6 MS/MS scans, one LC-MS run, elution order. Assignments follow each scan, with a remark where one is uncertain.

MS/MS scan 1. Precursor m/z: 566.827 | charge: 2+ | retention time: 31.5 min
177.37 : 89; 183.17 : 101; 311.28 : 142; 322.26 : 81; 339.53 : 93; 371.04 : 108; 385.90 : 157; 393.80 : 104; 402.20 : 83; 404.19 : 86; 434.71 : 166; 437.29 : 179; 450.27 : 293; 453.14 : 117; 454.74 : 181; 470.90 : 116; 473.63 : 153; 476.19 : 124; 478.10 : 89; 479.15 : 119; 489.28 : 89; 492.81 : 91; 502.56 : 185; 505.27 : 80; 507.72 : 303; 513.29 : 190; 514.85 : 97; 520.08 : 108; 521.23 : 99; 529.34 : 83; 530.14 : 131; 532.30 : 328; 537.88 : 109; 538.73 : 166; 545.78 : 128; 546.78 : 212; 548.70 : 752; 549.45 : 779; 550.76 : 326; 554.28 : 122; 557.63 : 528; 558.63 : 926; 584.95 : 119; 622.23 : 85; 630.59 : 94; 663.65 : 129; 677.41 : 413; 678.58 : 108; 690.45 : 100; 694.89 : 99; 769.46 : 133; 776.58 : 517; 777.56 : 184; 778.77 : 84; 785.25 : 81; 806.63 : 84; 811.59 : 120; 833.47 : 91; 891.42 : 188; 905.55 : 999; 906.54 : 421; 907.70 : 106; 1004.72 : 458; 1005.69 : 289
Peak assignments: 905.55 (y7), 549.45 (y4), 557.63 (precursor-H2O++), 776.58 (y6), 1004.72 (y8), 906.54 (y7 isotope), 677.41 (y5), 450.27 (y3), 1005.69 (y8 isotope), 777.56 (y6 isotope), 811.59 (b7), 678.58 (y5 isotope), 339.53 (y5++ or b3-H2O), 322.26 (y2)
Proposed peptide: KVEVQVQFR (confident)

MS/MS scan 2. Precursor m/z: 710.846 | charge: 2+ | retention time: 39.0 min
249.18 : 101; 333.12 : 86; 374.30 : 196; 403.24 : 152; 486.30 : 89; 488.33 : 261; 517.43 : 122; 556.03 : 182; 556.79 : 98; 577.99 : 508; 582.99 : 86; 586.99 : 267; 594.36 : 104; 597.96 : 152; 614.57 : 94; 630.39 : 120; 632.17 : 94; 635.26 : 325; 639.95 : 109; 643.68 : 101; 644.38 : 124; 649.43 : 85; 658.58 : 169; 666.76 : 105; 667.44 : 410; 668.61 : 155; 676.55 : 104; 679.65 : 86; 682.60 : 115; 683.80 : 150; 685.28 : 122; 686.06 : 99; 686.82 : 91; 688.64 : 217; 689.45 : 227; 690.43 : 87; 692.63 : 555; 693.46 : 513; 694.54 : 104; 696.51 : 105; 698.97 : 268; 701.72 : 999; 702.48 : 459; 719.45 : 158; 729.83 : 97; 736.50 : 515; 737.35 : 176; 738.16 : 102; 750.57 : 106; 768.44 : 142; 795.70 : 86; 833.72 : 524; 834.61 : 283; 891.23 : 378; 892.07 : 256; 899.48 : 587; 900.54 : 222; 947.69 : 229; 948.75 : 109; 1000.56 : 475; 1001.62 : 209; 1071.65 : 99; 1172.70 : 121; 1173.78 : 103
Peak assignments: 701.72 (precursor-H2O++), 899.48 (y7), 736.50 (y6), 1000.56 (y8), 667.44 (b6-H2O), 635.26 (y5), 586.99 (y10++), 488.33 (y4), 900.54 (y7 isotope), 1001.62 (y8 isotope), 374.30 (y3), 737.35 (y6 isotope), 719.45 (y6-NH3), 668.61 (b6-H2O isotope), 403.24 (b4-H2O), 768.44 (b7-H2O), 685.28 (b6), 1172.70 (y10), 1173.78 (y10 isotope), 249.18 (b2), 1071.65 (y9)
Proposed peptide: TFTATYTFNAQR (confident)

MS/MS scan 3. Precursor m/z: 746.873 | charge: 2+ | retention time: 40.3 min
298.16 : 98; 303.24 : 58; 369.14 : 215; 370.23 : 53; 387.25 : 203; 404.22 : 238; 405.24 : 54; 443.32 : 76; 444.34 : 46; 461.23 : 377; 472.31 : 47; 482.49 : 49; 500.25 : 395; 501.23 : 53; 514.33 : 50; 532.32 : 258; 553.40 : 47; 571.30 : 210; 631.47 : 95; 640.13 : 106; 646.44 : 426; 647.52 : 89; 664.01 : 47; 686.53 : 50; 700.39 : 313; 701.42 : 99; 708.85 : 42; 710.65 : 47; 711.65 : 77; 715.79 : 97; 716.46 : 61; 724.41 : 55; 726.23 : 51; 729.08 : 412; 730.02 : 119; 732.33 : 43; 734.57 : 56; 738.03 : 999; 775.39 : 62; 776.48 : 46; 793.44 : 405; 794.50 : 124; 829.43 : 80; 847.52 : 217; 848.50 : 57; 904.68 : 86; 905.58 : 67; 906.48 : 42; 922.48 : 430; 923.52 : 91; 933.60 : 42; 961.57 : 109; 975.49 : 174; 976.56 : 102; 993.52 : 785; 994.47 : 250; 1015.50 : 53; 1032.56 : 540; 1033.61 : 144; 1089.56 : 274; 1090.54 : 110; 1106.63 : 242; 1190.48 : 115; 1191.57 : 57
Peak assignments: none
Proposed peptide: none found

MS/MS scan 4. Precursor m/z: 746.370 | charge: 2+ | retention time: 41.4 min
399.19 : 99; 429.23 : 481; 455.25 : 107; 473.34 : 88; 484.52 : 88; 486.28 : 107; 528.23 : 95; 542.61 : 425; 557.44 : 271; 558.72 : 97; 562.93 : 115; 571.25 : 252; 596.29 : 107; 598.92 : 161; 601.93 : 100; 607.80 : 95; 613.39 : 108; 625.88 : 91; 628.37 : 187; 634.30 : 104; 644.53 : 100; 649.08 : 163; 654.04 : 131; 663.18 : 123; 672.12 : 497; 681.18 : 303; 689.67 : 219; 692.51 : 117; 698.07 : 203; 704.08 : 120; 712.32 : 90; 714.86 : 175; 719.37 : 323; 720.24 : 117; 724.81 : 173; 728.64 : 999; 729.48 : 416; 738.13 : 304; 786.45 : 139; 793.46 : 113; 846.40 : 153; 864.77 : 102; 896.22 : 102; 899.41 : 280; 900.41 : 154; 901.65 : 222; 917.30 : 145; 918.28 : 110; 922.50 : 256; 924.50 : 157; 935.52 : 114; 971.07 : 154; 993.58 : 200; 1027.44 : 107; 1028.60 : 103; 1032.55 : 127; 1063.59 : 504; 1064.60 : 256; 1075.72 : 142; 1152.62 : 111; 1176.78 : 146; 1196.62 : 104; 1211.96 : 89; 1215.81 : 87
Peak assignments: none
Proposed peptide: unidentified

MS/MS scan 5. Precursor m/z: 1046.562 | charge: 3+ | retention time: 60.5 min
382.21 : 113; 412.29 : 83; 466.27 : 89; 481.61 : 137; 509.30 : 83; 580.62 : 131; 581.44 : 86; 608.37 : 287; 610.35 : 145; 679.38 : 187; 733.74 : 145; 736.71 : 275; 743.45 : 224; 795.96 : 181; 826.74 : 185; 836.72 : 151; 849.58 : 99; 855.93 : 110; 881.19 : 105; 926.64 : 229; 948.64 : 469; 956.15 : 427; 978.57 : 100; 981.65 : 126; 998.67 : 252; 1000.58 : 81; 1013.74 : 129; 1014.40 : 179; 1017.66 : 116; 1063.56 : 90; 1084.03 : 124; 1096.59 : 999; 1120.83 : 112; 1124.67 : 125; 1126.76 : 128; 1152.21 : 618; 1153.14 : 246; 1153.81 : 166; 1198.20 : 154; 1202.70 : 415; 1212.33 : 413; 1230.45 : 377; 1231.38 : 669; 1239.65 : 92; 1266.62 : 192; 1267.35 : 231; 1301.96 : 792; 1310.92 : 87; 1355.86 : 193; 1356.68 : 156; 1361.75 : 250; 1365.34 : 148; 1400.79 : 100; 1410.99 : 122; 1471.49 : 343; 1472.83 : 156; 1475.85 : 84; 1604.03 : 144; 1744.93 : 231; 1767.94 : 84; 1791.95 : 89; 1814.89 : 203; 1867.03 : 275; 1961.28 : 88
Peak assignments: 1152.21 (y21++), 948.64 (b10), 1212.33 (b23++), 1230.45 (y23++), 1471.49 (y28++), 608.37 (b6), 998.67 (y9), 679.38 (b7), 1365.34 (y26++), 1013.74 (y29+++), 1126.76 (y10), 981.65 (y9-NH3 or y28+++), 1017.66 (b11-H2O), 382.21 (y4-H2O)
Proposed peptide: VPVLQAAGVLSYEDGVDAVQKPWPAFVPGK (probable)

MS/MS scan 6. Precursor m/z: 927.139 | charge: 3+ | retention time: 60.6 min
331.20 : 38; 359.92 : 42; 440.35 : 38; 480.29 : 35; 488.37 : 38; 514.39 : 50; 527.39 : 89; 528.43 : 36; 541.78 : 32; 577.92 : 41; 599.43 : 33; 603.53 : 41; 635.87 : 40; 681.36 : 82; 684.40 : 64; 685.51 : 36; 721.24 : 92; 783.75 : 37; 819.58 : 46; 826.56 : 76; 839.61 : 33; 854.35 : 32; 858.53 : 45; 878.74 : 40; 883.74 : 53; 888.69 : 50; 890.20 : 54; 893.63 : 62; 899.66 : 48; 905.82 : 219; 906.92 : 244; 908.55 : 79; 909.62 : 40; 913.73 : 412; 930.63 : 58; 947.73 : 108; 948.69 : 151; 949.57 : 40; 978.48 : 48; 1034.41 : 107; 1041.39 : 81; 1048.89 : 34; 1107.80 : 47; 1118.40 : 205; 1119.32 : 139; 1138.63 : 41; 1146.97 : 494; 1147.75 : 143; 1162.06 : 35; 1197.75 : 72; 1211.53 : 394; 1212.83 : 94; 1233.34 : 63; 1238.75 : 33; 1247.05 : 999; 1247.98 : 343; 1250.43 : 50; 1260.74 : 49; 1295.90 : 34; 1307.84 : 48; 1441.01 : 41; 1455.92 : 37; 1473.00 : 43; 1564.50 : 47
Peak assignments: 1247.05 (y24++), 1146.97 (y22++), 1211.53 (y23++), 1118.40 (y21++), 1034.41 (y19++), 721.24 (y13++), 527.39 (b5-H2O), 826.56 (b8), 1197.75 (y11), 930.63 (y8), 1441.01 (y13), 488.37 (b4), 331.20 (a3), 528.43 (b5-H2O isotope), 599.43 (y11++)
Proposed peptide: TWAEGPALEGLVDNEPGLFTIHAVDK (probable)

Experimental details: Taxonomy: Acanthamoeba castellanii. Experimental condition: strain: ATCC 30010; material: extracellular vesicles from culture supernatant; medium: PYG medium (proteose peptone yeast extract glucose); extract: exosome-like vesicle protein, trypsin digest, desalted. The proteins were cleaved with trypsin. Which instrument and fragmentation? LTQ Orbitrap and CID. MS2 resolution: low (0.5 m/z tolerance).